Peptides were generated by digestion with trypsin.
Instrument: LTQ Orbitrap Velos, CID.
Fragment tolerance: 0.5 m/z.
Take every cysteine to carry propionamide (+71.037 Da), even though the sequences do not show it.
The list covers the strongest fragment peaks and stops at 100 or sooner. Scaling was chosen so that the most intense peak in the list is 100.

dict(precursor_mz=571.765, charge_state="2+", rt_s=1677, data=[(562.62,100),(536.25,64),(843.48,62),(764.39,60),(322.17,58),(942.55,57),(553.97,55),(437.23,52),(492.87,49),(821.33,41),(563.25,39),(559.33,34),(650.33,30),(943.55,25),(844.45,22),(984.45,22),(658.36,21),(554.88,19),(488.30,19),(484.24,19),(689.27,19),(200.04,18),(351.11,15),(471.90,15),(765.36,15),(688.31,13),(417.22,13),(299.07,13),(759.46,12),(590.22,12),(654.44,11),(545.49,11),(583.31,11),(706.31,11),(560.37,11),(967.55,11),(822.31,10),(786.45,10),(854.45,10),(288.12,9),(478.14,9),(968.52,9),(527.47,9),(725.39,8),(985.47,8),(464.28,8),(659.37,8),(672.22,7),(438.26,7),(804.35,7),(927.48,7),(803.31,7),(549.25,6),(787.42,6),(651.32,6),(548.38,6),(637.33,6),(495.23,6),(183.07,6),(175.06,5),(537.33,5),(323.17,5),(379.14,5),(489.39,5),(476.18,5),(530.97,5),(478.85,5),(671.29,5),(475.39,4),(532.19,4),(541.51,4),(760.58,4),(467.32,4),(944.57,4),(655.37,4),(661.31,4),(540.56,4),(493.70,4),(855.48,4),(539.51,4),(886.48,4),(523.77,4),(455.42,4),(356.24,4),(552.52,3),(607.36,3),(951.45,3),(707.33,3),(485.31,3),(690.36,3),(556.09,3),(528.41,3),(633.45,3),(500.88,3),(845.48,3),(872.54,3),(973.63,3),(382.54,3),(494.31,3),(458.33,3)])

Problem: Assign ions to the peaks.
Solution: 175.06 (y1), 322.17 (y2), 437.23 (y3), 536.25 (y4), 650.33 (y5), 764.39 (y6), 927.48 (y7), 984.45 (y8), 492.87 (y8++), 379.14 (b4), 607.36 (b6), 706.31 (b7), 821.33 (b8), 476.18 (b5-NH3), 590.22 (b6-NH3), 688.31 (b7-H2O), 689.27 (b7-NH3), 803.31 (b8-H2O), 804.35 (b8-NH3), 951.45 (b9-NH3), 351.11 (a4), 562.62 (precursor-H2O++), 438.26 (y3 iso1), 537.33 (y4 iso1), 651.32 (y5 iso1), 690.36 (b7-NH3 iso1), 707.33 (b7 iso1), 765.36 (y6 iso1), 822.31 (b8 iso1), 985.47 (y8 iso1)

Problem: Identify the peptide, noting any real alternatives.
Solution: ASGYNNVDFR [0.99]

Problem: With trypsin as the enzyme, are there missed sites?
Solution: No missed cleavages.

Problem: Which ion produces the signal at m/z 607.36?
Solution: m/z 607.36, ion b6, the first 6 residues (ASGYNN), charge 1+.

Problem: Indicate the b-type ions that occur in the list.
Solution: b4, b6, b7 and b8.

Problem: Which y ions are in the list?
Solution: y1, y2, y3, y4, y5, y6, y7 and y8.